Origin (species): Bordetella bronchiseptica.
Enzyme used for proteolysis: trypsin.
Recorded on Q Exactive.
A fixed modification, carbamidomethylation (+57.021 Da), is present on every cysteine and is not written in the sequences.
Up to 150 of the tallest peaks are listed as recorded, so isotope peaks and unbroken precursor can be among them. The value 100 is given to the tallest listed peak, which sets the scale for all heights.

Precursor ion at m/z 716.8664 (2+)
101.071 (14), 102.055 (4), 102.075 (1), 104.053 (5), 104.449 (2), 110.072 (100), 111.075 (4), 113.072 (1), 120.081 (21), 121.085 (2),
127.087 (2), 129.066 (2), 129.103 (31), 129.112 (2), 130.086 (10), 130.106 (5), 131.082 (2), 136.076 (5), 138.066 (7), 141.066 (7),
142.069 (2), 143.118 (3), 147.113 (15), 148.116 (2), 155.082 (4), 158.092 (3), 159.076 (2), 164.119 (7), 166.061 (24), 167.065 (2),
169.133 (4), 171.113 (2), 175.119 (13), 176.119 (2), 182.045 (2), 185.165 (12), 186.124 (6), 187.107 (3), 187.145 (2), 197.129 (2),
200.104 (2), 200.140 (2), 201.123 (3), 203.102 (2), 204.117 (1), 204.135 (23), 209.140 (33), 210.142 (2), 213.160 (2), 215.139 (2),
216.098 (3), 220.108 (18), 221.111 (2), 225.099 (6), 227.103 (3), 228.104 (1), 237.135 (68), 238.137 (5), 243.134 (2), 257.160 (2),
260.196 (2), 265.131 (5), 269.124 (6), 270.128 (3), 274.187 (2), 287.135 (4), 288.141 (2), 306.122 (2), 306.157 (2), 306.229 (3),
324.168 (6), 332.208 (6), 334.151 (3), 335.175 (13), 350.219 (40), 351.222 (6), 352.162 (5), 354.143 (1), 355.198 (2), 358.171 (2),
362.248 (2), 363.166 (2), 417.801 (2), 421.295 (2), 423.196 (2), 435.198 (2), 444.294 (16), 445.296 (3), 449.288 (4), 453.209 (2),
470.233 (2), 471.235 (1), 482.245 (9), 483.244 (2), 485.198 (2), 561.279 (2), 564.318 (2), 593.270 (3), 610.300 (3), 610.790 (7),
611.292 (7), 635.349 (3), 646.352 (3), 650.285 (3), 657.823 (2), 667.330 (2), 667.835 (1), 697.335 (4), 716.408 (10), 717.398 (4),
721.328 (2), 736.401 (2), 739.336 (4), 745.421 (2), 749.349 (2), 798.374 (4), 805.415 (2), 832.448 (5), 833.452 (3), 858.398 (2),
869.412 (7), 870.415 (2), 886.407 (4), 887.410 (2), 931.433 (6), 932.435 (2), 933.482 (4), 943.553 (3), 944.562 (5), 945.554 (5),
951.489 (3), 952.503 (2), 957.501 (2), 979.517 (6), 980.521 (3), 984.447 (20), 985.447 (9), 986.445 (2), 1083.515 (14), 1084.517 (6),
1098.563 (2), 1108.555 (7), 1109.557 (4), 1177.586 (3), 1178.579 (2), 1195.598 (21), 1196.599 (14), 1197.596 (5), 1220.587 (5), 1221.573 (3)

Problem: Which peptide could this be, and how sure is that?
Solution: IVHVDATSQFMGK
Estimated confidence: high, 99%

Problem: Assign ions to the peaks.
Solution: 147.113 y1, 204.135 y2, 335.175 y3, 482.245 y4, 610.300 y5, 697.335 y6, 869.412 y8, 984.447 y9, 1083.515 y10, 610.790 y11^2+, 213.160 b2, 350.219 b3, 449.288 b4, 564.318 b5, 635.349 b6, 736.401 b7, 951.489 b9, 1098.563 b10, 129.103 y1-H2O, 130.086 y1-NH3, 186.124 y2-H2O, 187.107 y2-NH3, 593.270 y5-NH3, 332.208 b3-H2O, 805.415 b8-H2O, 933.482 b9-H2O, 185.165 a2, 421.295 a4, 209.140 int VH-CO, 216.098 int SQ, 237.135 int VH, 352.162 int HVD, 363.166 int SQF, 423.196 int HVDA, 101.071 Imm-Q, 104.053 Imm-M, 110.072 Imm-H, 120.081 Imm-F, 102.075 Imm-Q isotope, 111.075 Imm-H isotope, 121.085 Imm-F isotope, 130.106 y1-H2O isotope, 148.116 y1 isotope, 210.142 int VH-CO isotope, 238.137 int VH isotope, 351.222 b3 isotope, 483.244 y4 isotope, 611.292 y11^2+ isotope, 870.415 y8 isotope, 985.447 y9 isotope, 986.445 y9 2nd isotope, 1084.517 y10 isotope

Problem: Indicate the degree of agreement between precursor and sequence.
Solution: The calculated value is m/z 716.8663, and the resulting error is +0.1 ppm.

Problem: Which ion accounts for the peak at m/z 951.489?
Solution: m/z 951.489 is assigned as b9, that is, the first 9 residues (IVHVDATSQ), charge 1+.

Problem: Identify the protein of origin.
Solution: GMP synthase [glutamine-hydrolyzing] (guaA, Q7WK13), residues 283 to 295.